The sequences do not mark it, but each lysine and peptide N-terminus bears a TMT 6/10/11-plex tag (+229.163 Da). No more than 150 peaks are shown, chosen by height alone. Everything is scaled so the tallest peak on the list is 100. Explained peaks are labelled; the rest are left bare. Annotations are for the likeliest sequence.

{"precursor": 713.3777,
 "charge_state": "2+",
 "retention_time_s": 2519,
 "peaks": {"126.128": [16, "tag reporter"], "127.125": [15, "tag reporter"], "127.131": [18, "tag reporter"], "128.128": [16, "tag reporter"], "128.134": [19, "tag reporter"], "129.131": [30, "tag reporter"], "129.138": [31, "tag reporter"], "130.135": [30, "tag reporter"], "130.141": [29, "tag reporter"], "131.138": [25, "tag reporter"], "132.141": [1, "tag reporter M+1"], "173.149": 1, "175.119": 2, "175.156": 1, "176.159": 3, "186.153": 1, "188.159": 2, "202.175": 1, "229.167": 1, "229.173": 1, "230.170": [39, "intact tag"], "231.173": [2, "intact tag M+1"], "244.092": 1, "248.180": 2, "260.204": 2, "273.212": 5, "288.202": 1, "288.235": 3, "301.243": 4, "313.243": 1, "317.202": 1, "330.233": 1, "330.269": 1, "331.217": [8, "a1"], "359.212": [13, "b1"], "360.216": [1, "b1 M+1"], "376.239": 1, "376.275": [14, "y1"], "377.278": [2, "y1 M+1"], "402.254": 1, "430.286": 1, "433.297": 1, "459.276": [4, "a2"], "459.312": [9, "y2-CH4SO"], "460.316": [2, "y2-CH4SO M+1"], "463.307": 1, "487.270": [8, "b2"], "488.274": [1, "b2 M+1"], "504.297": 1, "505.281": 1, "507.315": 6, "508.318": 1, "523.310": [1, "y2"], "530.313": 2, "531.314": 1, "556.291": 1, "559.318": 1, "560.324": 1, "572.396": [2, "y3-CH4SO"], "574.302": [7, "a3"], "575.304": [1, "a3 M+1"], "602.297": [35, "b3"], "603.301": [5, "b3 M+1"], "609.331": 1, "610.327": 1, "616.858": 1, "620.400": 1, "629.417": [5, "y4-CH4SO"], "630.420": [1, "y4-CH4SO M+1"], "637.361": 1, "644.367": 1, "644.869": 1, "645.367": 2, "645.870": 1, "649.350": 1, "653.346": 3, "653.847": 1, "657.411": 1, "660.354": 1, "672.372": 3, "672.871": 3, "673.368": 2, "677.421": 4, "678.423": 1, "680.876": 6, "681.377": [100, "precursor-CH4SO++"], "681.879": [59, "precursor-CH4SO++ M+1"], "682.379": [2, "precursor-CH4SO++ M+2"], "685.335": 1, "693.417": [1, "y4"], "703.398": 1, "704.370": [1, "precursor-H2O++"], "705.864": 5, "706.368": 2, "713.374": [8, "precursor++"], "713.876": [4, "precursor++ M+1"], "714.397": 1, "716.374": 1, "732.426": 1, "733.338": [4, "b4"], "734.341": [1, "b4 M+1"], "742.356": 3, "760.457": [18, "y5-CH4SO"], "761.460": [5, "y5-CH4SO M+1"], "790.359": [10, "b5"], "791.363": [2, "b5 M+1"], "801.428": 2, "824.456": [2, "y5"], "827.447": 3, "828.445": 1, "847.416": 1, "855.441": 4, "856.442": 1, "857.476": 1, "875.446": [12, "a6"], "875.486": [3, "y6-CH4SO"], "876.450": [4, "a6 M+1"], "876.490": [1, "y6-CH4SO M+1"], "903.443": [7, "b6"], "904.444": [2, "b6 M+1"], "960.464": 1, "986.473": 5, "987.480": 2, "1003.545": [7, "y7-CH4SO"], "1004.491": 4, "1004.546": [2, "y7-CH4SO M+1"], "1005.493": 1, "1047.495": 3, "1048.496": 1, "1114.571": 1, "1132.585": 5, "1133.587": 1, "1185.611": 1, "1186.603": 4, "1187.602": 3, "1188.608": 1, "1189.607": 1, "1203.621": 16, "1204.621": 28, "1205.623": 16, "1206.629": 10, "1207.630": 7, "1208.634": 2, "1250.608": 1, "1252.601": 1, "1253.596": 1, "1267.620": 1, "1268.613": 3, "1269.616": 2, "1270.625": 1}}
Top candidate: EQDMGIM(ox)K (high, 90%); alternatively EQDM(ox)GIMK (very low, 5%)
These differ only in where the modification sits.
Mods: oxidation on M7
Calculated monoisotopic mass: 1424.7409 Da
Error: -0.0 ppm
Backbone bonds with an ion: 7 of 7
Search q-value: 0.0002
Measured neutral mass: 1424.741 Da
Order not fixed by the main ion series: none

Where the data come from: This one is from Drosophila melanogaster. Recorded for this sample: run type: fraction series; strain: w1118; material: thorax (skeletal muscle), male; mixed conditions: age 1 week and 8 weeks; fraction: 10. Peptides were produced with trypsin as the protease. Acquisition details: instrument Orbitrap Fusion, fragmentation HCD.